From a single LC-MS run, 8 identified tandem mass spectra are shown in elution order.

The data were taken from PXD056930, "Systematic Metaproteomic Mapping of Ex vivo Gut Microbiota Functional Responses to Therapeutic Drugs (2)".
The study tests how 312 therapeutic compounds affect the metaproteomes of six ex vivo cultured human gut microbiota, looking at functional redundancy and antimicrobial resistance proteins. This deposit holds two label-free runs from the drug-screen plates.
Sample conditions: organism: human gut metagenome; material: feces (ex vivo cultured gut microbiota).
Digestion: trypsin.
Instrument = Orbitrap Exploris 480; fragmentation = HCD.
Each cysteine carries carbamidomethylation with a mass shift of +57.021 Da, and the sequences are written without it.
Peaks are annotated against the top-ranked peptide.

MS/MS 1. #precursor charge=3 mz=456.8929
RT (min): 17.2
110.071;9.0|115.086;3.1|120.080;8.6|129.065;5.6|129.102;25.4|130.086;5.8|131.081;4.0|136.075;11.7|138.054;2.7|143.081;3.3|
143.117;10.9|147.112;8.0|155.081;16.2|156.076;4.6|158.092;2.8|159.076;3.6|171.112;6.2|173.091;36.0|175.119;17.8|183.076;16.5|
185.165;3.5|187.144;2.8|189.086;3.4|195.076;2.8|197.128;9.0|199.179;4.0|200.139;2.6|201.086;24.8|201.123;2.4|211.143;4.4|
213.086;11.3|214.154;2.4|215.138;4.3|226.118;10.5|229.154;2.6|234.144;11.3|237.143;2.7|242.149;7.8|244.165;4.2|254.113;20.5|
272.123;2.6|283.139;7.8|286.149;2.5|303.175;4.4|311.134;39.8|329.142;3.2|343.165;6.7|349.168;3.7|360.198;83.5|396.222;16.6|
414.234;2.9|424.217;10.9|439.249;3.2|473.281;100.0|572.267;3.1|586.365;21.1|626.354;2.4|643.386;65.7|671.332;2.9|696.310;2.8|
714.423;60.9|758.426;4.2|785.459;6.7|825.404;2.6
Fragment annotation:
| m/z | ion |
|---|---|
| 147.11 | y1+ |
| 234.14 | y2+ |
| 349.17 | y3+ |
| 825.40 | y7+ |
| 159.08 | b2+ |
| 129.10 | y1-H2O+ |
| 130.09 | y1-NH3+ |
| 131.08 | a2+ |
| 120.08 | immonium F |
Best hit: ASEQKDFTIDSK
How sure: 90%
Alternatives: none close
Elemental formula: C58H93N15O23
Bond coverage: 5 of 11
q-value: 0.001
Order not shown by the fragments: A1-S2, E3-K5, D6-I9

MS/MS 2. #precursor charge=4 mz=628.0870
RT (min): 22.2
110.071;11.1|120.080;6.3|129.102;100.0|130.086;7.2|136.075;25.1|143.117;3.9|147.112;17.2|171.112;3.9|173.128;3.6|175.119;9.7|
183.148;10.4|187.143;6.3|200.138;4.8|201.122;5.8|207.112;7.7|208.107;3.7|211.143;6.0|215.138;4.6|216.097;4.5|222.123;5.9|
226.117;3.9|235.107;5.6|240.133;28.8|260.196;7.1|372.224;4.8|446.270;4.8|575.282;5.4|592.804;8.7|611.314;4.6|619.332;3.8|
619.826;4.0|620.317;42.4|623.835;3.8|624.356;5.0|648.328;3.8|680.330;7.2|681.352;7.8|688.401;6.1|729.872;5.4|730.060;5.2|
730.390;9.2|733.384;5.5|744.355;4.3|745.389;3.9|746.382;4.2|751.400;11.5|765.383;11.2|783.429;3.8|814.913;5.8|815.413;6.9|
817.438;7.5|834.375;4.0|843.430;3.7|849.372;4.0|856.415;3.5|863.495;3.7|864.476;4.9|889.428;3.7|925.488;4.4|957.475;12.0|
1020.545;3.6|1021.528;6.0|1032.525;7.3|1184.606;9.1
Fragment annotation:
| m/z | ion |
|---|---|
| 147.11 | y1+ |
| 260.20 | y2+ |
| 680.33 | y12++ |
| 729.87 | y13++ |
| 765.38 | y14++ |
| 814.91 | y15++ |
| 957.48 | y18++ |
| 1021.53 | y19++ |
| 681.35 | y19+++ |
| 751.40 | y21+++ |
| 129.10 | y1-H2O+ |
| 130.09 | y1-NH3+ |
| 746.38 | y6-H2O+ |
| 815.41 | y7-CH4SO+ |
| 648.33 | y12-CH4SO++ |
| 733.38 | y14-CH4SO++ |
| 925.49 | y18-CH4SO++ |
| 240.13 | b2-H2O+ |
| 863.50 | b8-H2O+ |
| 864.48 | b8-NH3+ |
| 623.84 | parent-NH3++++ |
| 110.07 | immonium H |
Best hit: EKPLKGEVVAVGHGTKDEEM[Oxidation]VLK
How sure: 90%
Alternatives: none close
Elemental formula: C109H185N29O36S
Bond coverage: 9 of 22
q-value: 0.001
Order not shown by the fragments: E1-K2, P3-L4, G6-V8, G12-V21

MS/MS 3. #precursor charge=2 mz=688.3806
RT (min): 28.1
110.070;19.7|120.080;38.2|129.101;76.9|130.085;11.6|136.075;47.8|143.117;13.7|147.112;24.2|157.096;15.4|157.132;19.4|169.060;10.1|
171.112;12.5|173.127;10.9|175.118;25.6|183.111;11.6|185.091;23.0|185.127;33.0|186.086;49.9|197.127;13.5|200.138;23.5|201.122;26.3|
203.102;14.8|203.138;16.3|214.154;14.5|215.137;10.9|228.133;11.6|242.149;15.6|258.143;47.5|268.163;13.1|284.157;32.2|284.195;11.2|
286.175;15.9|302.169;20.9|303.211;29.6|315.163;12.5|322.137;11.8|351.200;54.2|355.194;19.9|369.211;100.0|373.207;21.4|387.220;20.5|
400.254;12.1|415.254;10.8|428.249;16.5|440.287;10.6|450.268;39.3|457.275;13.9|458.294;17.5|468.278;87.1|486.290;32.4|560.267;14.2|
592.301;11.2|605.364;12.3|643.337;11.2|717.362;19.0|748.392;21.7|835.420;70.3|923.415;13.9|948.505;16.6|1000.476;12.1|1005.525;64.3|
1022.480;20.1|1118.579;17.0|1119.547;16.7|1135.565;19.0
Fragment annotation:
| m/z | ion |
|---|---|
| 175.12 | y1+ |
| 303.21 | y2+ |
| 592.30 | y5+ |
| 748.39 | y7+ |
| 835.42 | y8+ |
| 948.51 | y9+ |
| 1005.53 | y10+ |
| 258.14 | b3+ |
| 428.25 | b5+ |
| 400.25 | a5+ |
Best hit: SGLLGISGVSSDKR
How sure: 98%
Alternatives: none close
Elemental formula: C57H102N18O21
Bond coverage: 8 of 13
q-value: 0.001
Order not shown by the fragments: S1-L3, G8-V9, S10-D12

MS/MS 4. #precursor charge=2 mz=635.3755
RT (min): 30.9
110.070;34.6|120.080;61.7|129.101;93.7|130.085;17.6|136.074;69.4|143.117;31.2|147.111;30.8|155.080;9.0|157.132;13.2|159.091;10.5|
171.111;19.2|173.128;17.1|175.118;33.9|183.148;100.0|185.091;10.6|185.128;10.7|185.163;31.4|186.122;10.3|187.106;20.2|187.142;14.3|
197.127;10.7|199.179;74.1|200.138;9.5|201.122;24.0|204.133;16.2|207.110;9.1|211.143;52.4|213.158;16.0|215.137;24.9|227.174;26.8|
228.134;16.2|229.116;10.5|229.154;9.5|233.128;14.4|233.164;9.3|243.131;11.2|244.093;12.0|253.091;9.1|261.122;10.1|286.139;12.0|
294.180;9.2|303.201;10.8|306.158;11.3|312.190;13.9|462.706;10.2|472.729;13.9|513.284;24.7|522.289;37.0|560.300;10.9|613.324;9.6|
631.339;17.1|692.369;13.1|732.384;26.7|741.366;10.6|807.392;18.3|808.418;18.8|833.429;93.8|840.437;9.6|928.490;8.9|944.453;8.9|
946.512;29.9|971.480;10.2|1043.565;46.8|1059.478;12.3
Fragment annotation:
| m/z | ion |
|---|---|
| 147.11 | y1+ |
| 204.13 | y2+ |
| 303.20 | y3+ |
| 560.30 | y5+ |
| 631.34 | y6+ |
| 732.38 | y7+ |
| 833.43 | y8+ |
| 946.51 | y9+ |
| 1043.57 | y10+ |
| 522.29 | y10++ |
| 227.17 | b2+ |
| 129.10 | y1-H2O+ |
| 130.09 | y1-NH3+ |
| 186.12 | y2-H2O+ |
| 187.11 | y2-NH3+ |
| 613.32 | y6-H2O+ |
| 513.28 | y10-H2O++ |
| 199.18 | a2+ |
| 294.18 | internal PLT-H2O |
| 312.19 | internal PLT |
Best hit: LIPLTTAEQVGK
How sure: 99%
Alternatives: none close
Elemental formula: C57H100N14O18
Bond coverage: 9 of 11
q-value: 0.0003
Order not shown by the fragments: E8-Q9

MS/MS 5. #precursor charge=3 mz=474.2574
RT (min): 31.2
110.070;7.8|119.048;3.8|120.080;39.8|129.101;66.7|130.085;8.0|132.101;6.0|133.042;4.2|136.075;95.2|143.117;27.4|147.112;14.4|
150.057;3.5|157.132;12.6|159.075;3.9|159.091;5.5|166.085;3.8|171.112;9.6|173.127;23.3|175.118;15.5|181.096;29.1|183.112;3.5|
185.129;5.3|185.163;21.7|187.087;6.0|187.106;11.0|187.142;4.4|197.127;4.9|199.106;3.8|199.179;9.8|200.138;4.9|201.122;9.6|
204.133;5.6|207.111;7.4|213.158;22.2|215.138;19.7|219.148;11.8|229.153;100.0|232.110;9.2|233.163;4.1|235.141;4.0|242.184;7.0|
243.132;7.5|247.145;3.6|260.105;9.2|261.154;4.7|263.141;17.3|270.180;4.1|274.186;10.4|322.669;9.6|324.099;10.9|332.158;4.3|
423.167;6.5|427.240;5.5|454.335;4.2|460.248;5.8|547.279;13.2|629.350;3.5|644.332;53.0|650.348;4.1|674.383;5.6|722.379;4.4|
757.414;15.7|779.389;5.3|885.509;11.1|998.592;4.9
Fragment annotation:
| m/z | ion |
|---|---|
| 175.12 | y1+ |
| 274.19 | y2+ |
| 460.25 | y4+ |
| 547.28 | y5+ |
| 644.33 | y6+ |
| 322.67 | y6++ |
| 757.41 | y7+ |
| 885.51 | y8+ |
| 998.59 | y9+ |
| 629.35 | y11++ |
| 324.10 | b2+ |
| 423.17 | b3+ |
| 454.34 | internal VIKL |
| 133.04 | immonium C(cam) |
| 136.08 | immonium Y |
Best hit: YCVIKLPSGEVR
How sure: 99%
Alternatives: none close
Elemental formula: C63H105N17O18S
Bond coverage: 10 of 11
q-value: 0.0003
Order not shown by the fragments: G9-E10

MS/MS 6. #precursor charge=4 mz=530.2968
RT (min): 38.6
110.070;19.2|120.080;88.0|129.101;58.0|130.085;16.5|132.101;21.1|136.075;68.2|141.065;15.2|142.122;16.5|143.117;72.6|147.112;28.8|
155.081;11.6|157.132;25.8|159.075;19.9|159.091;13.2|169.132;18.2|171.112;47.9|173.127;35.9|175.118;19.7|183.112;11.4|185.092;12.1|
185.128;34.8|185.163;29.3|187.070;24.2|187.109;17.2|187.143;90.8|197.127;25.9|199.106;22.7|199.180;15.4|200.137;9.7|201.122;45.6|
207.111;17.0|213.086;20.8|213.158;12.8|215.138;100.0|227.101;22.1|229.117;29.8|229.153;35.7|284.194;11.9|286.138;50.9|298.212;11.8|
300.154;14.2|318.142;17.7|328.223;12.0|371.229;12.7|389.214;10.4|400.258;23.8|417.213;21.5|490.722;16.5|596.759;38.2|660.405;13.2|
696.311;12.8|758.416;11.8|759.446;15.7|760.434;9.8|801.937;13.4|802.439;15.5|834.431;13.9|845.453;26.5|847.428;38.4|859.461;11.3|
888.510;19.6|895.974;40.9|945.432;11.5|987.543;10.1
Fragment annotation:
| m/z | ion |
|---|---|
| 147.11 | y1+ |
| 987.54 | y8+ |
| 758.42 | y13++ |
| 801.94 | y14++ |
| 845.45 | y15++ |
| 895.97 | y16++ |
| 215.14 | b2+ |
| 328.22 | b3+ |
| 129.10 | y1-H2O+ |
| 130.09 | y1-NH3+ |
| 229.15 | y2-NH3+ |
| 197.13 | b2-H2O+ |
| 187.14 | a2+ |
| 371.23 | internal LEK |
| 802.44 | y14++ isotope |
Best hit: ITITSSGTLEKDEIDRLVK
How sure: 90%
Alternatives: none close
Elemental formula: C91H160N24O33
Bond coverage: 7 of 18
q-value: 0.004
Order not shown by the fragments: I1-T2, G7-K11, D12-V18

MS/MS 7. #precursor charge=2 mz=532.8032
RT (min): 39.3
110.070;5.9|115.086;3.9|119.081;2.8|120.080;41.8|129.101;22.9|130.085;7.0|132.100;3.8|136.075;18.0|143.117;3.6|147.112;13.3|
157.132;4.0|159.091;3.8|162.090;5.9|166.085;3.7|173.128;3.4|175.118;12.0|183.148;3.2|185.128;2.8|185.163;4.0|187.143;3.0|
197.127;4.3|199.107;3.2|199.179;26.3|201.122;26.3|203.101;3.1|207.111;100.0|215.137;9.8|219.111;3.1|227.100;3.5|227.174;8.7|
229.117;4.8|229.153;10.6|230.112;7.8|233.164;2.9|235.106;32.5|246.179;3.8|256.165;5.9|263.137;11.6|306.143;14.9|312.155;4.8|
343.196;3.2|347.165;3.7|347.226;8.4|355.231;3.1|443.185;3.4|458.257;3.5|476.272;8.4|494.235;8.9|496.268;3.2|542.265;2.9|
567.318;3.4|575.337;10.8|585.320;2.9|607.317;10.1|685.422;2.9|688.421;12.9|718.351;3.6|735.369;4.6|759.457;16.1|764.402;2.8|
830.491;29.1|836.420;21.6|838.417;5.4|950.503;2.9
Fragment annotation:
| m/z | ion |
|---|---|
| 147.11 | y1+ |
| 246.18 | y2+ |
| 347.23 | y3+ |
| 476.27 | y4+ |
| 575.34 | y5+ |
| 688.42 | y6+ |
| 759.46 | y7+ |
| 830.49 | y8+ |
| 235.11 | b2+ |
| 306.14 | b3+ |
| 129.10 | y1-H2O+ |
| 130.09 | y1-NH3+ |
| 229.15 | y2-NH3+ |
| 458.26 | y4-H2O+ |
| 207.11 | a2+ |
| 157.13 | internal AL-CO |
| 173.13 | internal TV-CO |
| 185.13 | internal AL |
| 201.12 | internal TV |
| 219.11 | internal FA |
| 229.12 | internal VE |
| 256.17 | internal AAL |
| 355.23 | internal AALV |
| 120.08 | immonium F |
Best hit: SFAALVETVK
How sure: 99%
Alternatives: none close
Elemental formula: C49H81N11O15
Bond coverage: 8 of 9
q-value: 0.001
Order not shown by the fragments: S1-F2

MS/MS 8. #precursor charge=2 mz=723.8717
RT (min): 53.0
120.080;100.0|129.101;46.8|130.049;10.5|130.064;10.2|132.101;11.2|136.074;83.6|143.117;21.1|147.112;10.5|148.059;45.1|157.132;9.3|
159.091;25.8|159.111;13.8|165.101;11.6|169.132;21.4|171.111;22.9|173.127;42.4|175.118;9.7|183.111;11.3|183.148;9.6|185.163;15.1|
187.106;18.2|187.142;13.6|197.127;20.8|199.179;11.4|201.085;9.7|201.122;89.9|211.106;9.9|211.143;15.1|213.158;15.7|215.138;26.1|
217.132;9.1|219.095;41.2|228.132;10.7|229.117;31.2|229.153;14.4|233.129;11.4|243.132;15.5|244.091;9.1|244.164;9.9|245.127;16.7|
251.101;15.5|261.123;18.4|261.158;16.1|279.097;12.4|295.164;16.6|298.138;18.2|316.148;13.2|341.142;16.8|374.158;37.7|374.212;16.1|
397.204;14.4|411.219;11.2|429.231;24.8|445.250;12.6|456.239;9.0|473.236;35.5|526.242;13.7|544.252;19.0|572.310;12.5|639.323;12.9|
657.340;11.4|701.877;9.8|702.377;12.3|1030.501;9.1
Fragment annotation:
| m/z | ion |
|---|---|
| 148.06 | y1+ |
| 219.10 | y2+ |
| 229.12 | b2+ |
| 316.15 | b3+ |
| 544.25 | b5+ |
| 657.34 | b6+ |
| 1030.50 | b9+ |
| 130.05 | y1-H2O+ |
| 201.09 | y2-H2O+ |
| 211.11 | b2-H2O+ |
| 298.14 | b3-H2O+ |
| 397.20 | b4-H2O+ |
| 526.24 | b5-H2O+ |
| 201.12 | a2+ |
| 429.23 | internal SVEI |
| 473.24 | internal PFEV |
| 120.08 | immonium F |
Best hit: EVSVEIPFEVVAE
How sure: 99%
Alternatives: none close
Elemental formula: C66H103N13O23
Bond coverage: 7 of 12
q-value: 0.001
Order not shown by the fragments: E1-V2, V4-E5, P7-E9